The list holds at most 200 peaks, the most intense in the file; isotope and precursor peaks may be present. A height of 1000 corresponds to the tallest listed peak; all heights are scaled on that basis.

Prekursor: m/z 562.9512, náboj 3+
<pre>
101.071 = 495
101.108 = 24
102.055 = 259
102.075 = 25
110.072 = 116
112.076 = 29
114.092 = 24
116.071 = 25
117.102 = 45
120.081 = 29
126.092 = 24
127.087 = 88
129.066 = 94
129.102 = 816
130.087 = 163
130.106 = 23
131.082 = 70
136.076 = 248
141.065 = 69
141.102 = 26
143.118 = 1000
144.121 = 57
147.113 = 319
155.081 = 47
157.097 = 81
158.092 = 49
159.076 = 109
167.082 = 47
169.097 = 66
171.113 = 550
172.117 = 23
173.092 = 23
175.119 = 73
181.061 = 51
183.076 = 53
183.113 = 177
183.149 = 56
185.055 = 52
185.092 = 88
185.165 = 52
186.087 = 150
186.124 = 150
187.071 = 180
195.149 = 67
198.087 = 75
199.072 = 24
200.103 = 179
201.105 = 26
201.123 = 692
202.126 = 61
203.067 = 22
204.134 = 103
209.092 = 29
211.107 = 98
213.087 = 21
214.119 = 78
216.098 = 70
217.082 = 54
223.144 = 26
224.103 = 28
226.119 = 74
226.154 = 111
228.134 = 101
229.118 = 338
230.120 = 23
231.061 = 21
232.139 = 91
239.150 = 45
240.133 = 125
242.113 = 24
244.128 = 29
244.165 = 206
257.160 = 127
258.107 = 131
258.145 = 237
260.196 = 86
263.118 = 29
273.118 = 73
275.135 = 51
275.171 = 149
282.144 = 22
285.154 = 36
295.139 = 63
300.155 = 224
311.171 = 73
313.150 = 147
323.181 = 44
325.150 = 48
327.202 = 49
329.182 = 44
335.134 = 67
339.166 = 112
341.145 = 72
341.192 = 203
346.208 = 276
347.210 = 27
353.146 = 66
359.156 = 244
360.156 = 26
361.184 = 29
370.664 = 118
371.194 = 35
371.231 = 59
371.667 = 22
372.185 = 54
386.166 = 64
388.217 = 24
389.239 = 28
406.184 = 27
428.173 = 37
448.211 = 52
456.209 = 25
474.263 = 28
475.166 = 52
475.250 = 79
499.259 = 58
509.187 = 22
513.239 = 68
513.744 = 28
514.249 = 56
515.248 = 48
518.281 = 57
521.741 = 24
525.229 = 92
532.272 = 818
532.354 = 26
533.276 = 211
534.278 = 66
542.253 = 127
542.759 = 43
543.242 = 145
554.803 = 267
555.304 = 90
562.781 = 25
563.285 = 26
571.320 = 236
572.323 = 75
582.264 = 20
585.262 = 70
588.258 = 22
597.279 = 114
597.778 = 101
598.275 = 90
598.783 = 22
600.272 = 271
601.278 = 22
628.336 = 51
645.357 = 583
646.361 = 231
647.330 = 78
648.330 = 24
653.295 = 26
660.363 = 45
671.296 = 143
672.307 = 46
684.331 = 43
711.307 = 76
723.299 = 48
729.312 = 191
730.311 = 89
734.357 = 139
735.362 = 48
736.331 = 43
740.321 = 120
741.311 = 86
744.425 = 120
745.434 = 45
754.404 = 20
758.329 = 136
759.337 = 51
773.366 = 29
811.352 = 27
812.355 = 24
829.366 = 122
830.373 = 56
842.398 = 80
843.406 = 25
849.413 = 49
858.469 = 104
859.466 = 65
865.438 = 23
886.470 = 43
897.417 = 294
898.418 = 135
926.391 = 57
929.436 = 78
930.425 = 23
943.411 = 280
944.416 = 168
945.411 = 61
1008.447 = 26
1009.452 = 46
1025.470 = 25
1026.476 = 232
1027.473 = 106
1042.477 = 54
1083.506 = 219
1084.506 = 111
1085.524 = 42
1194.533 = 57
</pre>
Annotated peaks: 147.11 -> y1, 275.17 -> y2, 346.21 -> y3, 475.25 -> y4, 532.27 -> y5, 645.36 -> y6, 323.18 -> y6^2+, 744.43 -> y7, 858.47 -> y8, 244.13 -> b2, 359.16 -> b3, 456.21 -> b4, 543.24 -> b5, 671.30 -> b6, 758.33 -> b7, 829.37 -> b8, 943.41 -> b9, 1042.48 -> b10, 521.74 -> b10^2+, 129.10 -> y1-18, 130.09 -> y1-17, 257.16 -> y2-18, 258.15 -> y2-17, 329.18 -> y3-17, 226.12 -> b2-18, 341.15 -> b3-18, 525.23 -> b5-18, 263.12 -> b5-18^2+, 740.32 -> b7-18, 741.31 -> b7-17, 370.66 -> b7-18^2+, 811.35 -> b8-18, 406.18 -> b8-18^2+, 926.39 -> b9-17, 101.11 -> a1, 515.25 -> a5, 258.11 -> internal GEA, 273.12 -> internal SAN, 282.14 -> internal LGE-18, 285.15 -> internal ANV, 295.14 -> internal PSQ-18, 300.16 -> internal LGE, 313.15 -> internal PSQ, 327.20 -> internal NVL, 371.19 -> internal LGEA, 372.19 -> internal SANV, 386.17 -> internal GEAQ, 585.26 -> internal PSQSAN, 101.07 -> imm(Q), 102.06 -> imm(E), 102.08 -> imm(Q) 13C, 130.11 -> y1-18 13C, 347.21 -> y3 13C, 360.16 -> b3 13C, 533.28 -> y5 13C, 534.28 -> y5 13C2, 646.36 -> y6 13C, 745.43 -> y7 13C, 759.34 -> b7 13C, 812.36 -> b8-18 13C, 830.37 -> b8 13C, 859.47 -> y8 13C, 944.42 -> b9 13C, 945.41 -> b9 13C2
Ranking:
* KDDPSQSANVLGEAQK: 99%
Mods: none | Molecular formula: C69H115N21O28 | Explained intensity: 41% | Bonds covered: 14 of 15 | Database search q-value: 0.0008 | Observed mass: 1685.832 Da | Termini: one end was not made by the enzyme

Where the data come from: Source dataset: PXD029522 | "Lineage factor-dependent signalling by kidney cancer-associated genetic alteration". Organism: Homo sapiens. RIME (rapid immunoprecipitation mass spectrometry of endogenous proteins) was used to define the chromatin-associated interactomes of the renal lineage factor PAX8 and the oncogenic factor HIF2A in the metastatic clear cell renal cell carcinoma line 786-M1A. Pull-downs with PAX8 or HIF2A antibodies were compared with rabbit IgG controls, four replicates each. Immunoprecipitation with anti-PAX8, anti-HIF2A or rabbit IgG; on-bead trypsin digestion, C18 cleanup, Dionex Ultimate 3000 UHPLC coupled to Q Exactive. Conditions of this sample: material: cells; health: clear cell renal cell carcinoma; treatment: anti-HIF2A pull-down. Enzyme used for proteolysis: trypsin. Recorded with HCD fragmentation (instrument: Q Exactive).